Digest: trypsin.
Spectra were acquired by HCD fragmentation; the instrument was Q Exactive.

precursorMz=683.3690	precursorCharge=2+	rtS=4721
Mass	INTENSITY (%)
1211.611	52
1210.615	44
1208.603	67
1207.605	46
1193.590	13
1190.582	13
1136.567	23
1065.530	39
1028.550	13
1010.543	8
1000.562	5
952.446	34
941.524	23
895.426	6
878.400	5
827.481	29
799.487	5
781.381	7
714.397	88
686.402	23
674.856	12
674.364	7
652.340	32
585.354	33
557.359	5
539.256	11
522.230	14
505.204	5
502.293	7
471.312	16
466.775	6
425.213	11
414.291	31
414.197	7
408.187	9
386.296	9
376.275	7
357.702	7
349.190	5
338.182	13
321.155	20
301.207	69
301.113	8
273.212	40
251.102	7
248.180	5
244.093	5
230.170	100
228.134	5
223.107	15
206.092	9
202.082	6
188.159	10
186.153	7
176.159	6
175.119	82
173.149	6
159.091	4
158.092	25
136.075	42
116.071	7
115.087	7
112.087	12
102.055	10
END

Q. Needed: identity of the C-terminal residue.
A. Arginine, i.e. R.

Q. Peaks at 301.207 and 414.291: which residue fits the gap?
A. The gap is 113.084, which matches leucine or isoleucine (L/I), residue mass 113.084.

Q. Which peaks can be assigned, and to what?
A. y1 +R = 175.119 | y2 +Y = 338.182 | y3 +S = 425.213 | y4 +N = 539.256 | y5 +L = 652.340 | y6 +E = 781.381 | y7 +N = 895.426 | y8 +G = 952.446 | y9 +L = 1065.530 | b1 +[TMT6plex]-A = 301.207 | b2 +L = 414.291 | b3 +G = 471.312 | b4 +N = 585.354 | b5 +E = 714.397 | b6 +L = 827.481 | b7 +N = 941.524 | b8 +S = 1028.550 | y1-NH3 = 158.092 | y2-NH3 = 321.155 | y3-NH3 = 408.187 | y4-NH3 = 522.230 | y7-NH3 = 878.400 | b8-H2O = 1010.543 | a1 = 273.212 | a2 = 386.296 | a4 = 557.359 | a5 = 686.402 | a6 = 799.487 | a8 = 1000.562 | precursor-H2O 2+ = 674.364 | precursor-NH3 2+ = 674.856 | int(NS) = 202.082 | int(SY-CO) = 223.107 | int(LN) = 228.134 | int(NE) = 244.093 | int(SY) = 251.102 | int(GNE) = 301.113 | int(LGNE) = 414.197 | imm E = 102.055 | imm R-NH3 = 112.087 | imm Y = 136.075 | intact tag = 230.170

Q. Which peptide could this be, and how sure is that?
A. [TMT6plex]-ALGNELNSYR 0.99